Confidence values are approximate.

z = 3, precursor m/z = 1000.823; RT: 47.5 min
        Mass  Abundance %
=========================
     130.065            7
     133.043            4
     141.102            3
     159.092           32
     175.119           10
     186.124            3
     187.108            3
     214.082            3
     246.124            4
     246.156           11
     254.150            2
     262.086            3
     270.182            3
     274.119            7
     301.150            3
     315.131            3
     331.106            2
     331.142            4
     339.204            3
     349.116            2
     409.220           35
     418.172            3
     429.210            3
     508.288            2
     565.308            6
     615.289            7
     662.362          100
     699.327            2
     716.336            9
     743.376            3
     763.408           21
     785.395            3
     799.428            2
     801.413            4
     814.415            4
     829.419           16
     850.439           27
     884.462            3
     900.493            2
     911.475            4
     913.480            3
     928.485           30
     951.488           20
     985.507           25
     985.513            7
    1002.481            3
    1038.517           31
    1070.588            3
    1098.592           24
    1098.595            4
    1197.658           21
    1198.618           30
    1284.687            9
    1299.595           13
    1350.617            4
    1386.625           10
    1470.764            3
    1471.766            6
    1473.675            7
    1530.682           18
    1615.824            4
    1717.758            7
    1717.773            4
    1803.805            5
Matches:
* K(+58.01)NGAWTLVGIVSWGSSTC(+57.02)STSTPGVYAR (confidence 0.75)
Measured neutral mass: 2999.447 Da
Fragment ions:
ion	m/z
immonium C(cam)	133.04
immonium W	159.09
y1	175.12
int. VS	187.11
int. SW-CO	246.12
y2	246.16
int. PGV	254.15
int. TC(+57.02)	262.09
int. LVG	270.18
int. SW	274.12
b2	301.15
int. STC(+57.02)-H2O	331.11
int. SWG	331.14
int. STC(+57.02)	349.12
y3	409.22
int. SWGS	418.17
b4	429.21
y4	508.29
y5	565.31
b5	615.29
y6	662.36
b6	716.34
y7	763.41
b7	829.42
y8	850.44
a8	900.49
b8	928.49
y9	951.49
b9	985.51
y10	1038.52
b10	1098.60
b11	1197.66
b12	1284.69
y12	1299.60
y13	1386.63
b13	1470.76
y14	1473.68
y15	1530.68
y17	1803.81

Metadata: The proteins had been digested by trypsin. Fragmentation was carried out by HCD.